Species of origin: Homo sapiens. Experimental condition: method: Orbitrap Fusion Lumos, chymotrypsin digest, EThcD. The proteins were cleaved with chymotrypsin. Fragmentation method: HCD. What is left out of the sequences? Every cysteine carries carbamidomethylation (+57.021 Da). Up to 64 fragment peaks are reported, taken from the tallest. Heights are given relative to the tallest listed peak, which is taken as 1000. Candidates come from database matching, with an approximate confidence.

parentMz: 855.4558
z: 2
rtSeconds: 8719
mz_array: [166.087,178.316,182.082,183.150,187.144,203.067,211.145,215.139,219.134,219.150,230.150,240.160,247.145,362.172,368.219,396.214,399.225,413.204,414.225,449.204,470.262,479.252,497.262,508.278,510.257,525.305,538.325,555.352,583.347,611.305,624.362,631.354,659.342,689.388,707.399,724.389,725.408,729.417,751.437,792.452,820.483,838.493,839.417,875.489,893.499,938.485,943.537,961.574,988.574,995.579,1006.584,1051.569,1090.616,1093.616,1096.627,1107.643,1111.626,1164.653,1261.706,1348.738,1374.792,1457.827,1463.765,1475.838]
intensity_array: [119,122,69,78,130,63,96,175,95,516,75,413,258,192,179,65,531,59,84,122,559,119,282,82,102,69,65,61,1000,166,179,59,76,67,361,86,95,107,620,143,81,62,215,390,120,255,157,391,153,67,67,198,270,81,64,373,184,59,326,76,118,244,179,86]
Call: FVDSPIIVDITKDTF
Match probability: 99%
Molecular formula: C80H124N16O25
Calculated mass: 1708.8924 Da
Matched intensity: 26%
Cleavages seen: 11 of 14
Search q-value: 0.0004
Neutral mass: 1708.897 Da
Peak identities: 166.087 y1; 219.150 a2; 247.145 b2; 362.172 b3; 413.204 int. DSPI; 449.204 b4; 510.257 y4; 538.325 int. PIIVD; 611.305 y5; 631.354 y11++; 659.342 b6; 724.389 y6; 839.417 y7; 938.485 y8; 1051.569 y9; 1164.653 y10; 1261.706 y11; 1348.738 y12; 1463.765 y13